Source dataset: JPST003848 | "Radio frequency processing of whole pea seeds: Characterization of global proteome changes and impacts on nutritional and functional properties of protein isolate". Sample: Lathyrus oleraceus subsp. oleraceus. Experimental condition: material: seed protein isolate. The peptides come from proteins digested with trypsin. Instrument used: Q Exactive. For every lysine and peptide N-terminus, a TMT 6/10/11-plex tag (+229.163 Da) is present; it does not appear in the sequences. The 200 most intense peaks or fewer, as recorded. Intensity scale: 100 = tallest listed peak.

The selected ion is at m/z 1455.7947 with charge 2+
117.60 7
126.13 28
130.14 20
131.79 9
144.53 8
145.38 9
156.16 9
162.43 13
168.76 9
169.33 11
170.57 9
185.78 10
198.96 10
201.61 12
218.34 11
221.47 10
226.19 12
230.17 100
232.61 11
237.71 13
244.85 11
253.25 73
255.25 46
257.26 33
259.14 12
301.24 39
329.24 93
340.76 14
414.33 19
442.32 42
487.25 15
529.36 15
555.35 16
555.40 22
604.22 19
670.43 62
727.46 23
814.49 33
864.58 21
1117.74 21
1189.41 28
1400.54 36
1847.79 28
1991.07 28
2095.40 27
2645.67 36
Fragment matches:
* 230.17 = intact tag
* 329.24 = b1
* 670.43 = b4
* 442.32 = b2
* 301.24 = a1
* 814.49 = b6
* 126.13 = reporter
* 727.46 = b5
* 555.40 = b3
* 130.14 = reporter
* 414.33 = a2
* 487.25 = y4-NH3
* 259.14 = y2-NH3
Hits:
  VILDGSPENPLEFIQVQIANVETR, probability 0.90
Monoisotopic mass: 2909.5701 Da | Precursor error: +1.6 ppm | Share of listed intensity explained: 45% | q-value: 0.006 | Observed mass: 2909.575 Da | Order taken from the database: P7-R24